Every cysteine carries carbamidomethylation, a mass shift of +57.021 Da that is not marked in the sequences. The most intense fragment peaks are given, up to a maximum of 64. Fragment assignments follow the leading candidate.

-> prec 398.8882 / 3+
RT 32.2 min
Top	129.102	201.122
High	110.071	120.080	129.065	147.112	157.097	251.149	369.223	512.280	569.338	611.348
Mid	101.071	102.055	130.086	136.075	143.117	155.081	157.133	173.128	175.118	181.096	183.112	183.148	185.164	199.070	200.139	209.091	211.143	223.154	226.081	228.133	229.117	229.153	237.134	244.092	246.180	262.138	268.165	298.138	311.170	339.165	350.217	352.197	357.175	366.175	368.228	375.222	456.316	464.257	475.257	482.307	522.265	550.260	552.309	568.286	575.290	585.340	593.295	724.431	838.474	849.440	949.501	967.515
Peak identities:
147.112,y1
262.138,y2
375.222,y3
512.280,y4
611.348,y5
724.431,y6
838.474,y7
967.515,y8
129.065,b2
228.133,b3
357.175,b4
129.102,y1-18
130.086,y1-17
949.501,y8-18
475.257,y8-18^2
339.165,b4-18
101.071,a2
200.139,a3
350.217,internal-LVH
366.175,internal-HID
464.257,internal-NLVH
102.055,E immonium
110.071,H immonium
Top candidate: AGVENLVHIDK
Certainty: high
Alternatives: n/a
Modifications: none; Chemical formula: C52H87N15O17; Precursor mass error: +2.0 ppm; Intensity explained: 49%; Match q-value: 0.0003; Source protein: Alpha-adducin-like (LOC116291292, A0A6P8HNR1); Order taken from the database: A1-G2

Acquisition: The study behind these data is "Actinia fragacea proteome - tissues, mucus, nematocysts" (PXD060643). In terms of species, the sample is from Actinia fragacea. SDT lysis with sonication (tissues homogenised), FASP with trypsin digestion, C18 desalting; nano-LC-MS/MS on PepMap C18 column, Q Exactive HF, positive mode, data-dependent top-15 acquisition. Conditions of this sample: extract: SDT buffer protein extract, trypsin digest. The protease here was trypsin. Note that the instrument was Q Exactive HF.